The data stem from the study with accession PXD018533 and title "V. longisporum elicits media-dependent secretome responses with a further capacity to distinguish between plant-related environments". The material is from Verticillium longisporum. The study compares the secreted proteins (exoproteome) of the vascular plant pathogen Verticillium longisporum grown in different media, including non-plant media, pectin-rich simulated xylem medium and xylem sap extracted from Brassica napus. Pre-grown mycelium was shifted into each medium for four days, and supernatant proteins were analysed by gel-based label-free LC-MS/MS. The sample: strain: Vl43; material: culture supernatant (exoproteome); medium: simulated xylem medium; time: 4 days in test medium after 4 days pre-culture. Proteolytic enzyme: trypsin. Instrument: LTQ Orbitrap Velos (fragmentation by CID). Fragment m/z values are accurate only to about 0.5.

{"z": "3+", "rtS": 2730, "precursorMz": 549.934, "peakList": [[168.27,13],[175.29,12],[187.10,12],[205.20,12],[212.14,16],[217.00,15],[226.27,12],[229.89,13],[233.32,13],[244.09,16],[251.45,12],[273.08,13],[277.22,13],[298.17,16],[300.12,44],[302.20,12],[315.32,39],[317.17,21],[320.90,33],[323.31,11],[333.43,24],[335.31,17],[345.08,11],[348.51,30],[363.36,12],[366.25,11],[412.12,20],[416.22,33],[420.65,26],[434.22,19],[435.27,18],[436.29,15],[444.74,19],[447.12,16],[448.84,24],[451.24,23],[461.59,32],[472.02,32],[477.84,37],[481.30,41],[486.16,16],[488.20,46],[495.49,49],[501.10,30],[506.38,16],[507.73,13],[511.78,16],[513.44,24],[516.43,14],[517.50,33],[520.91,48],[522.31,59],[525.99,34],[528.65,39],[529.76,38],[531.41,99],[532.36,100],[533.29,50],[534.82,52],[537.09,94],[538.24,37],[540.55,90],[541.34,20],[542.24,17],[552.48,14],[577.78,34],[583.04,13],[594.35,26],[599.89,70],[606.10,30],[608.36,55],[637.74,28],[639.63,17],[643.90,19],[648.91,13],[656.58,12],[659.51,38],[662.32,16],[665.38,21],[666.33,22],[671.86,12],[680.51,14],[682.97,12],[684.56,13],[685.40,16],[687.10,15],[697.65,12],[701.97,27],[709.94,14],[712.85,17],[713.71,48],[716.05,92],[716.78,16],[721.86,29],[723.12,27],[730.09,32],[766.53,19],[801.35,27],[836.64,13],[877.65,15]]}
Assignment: RC[Carbamidomethyl]GLAQLPSGC[Carbamidomethyl]LC[Carbamidomethyl]R, high, 90%
Chemical formula: C65H114N24O20S3; Explained intensity: 8%; Cleavages seen: 6 of 13; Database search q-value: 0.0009; Precursor neutral mass: 1646.780 Da
Ion assignments: 175.29 = y1; 317.17 = b2 or y2-H2O; 448.84 = b8^2; 520.91 = b10^2; 608.36 = y4; 637.74 = y11^2; 665.38 = y5; 666.33 = y12^2